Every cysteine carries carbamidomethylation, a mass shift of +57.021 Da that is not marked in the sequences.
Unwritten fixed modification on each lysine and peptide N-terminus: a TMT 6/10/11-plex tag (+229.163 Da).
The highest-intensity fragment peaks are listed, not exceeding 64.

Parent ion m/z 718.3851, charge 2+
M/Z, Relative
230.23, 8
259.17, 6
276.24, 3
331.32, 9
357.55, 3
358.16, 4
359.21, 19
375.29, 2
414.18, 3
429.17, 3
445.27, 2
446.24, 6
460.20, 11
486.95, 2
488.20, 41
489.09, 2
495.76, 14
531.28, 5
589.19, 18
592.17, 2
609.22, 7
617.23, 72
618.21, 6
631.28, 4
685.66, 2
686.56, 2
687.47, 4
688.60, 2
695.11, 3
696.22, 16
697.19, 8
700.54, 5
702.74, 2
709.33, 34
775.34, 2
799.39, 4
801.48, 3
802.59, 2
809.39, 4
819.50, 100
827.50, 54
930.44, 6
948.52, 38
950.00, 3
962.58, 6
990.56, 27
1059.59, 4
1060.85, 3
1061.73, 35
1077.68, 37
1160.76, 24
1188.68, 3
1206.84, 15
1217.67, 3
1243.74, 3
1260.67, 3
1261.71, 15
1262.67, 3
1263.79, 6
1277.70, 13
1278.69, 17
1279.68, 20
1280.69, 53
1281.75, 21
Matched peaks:
y2 +TR	276.24
y3 +V	375.29
y4 +A	446.24
y7 +PLY	819.50
y8 +E	948.52
y9 +E	1077.68
b1 +E	359.21
b2 +E	488.20
b3 +E	617.23
b5 +PL	827.50
b6 +Y	990.56
b7 +A	1061.73
b8 +V	1160.76
b9 +T	1261.71
y2-NH3	259.17
y3-NH3	358.16
y4-NH3	429.17
y7-H2O	801.48
y8-H2O	930.44
y9-H2O	1059.59
b4-H2O	696.22
b5-H2O	809.39
b9-H2O	1243.74
a1	331.32
a2	460.20
a3	589.19
a6	962.58
prec-H2O++	709.33
b2 isotope	489.09
b3 isotope	618.21
b4-H2O isotope	697.19
b9 isotope	1262.67
Possible identities:
1) EEEPLYAVTR [high, 99%]
Mods: only the fixed ones
Monoisotopic mass: 1434.7557 Da
Share of listed intensity explained: 72%
Bonds covered: 8 of 9
Measured neutral mass: 1434.756 Da
Stretches of unproven order: P4-L5

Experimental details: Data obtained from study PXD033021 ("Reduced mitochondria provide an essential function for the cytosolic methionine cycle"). Species sampled: Paratrimastix pyriformis. The sample: material: cells; tmt channels: differential centrifugation subcellular fractions (LOPIT). The proteins underwent trypsin digestion. Note that the data were acquired on Orbitrap Fusion with CID fragmentation. MS2 resolution: low (0.5 m/z tolerance).